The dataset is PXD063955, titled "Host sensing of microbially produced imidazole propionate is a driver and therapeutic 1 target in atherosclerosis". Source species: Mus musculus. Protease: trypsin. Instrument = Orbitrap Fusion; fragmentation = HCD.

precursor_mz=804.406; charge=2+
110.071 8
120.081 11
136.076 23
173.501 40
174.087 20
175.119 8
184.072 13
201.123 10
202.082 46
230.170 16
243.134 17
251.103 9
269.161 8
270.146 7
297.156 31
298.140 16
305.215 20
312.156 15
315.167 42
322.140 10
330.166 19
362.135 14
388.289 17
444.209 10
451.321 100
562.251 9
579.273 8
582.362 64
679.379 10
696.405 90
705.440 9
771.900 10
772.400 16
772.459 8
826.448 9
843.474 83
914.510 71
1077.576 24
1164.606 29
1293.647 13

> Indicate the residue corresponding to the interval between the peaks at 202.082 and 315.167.
The residue matching the gap of 113.085 is leucine or isoleucine (L/I), residue mass 113.084.

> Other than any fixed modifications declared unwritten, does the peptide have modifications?
Yes - a TMTpro tag on K11.

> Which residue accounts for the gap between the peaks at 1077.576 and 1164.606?
That is a gap of 87.030, so it matches serine (S) (residue mass 87.032).

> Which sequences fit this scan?
NSLESYAFNMK[TMTpro] - high

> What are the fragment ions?
451.321 -> y1, 582.362 -> y2, 696.405 -> y3, 843.474 -> y4, 914.510 -> y5, 1077.576 -> y6, 1164.606 -> y7, 1293.647 -> y8, 202.082 -> b2, 315.167 -> b3, 444.209 -> b4, 679.379 -> y3-NH3, 826.448 -> y4-NH3, 184.072 -> b2-H2O, 297.156 -> b3-H2O, 298.140 -> b3-NH3, 174.087 -> a2, 201.123 -> internal-SL, 243.134 -> internal-LE, 251.103 -> internal-SY, 312.156 -> internal-SLE-H2O, 322.140 -> internal-SYA, 330.166 -> internal-SLE, 120.081 -> imm F, 136.076 -> imm Y, 305.215 -> tag ion

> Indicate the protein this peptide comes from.
Heat shock cognate 71 kDa protein (Hspa8, P63017), residues 540 to 550.

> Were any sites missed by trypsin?
It has none.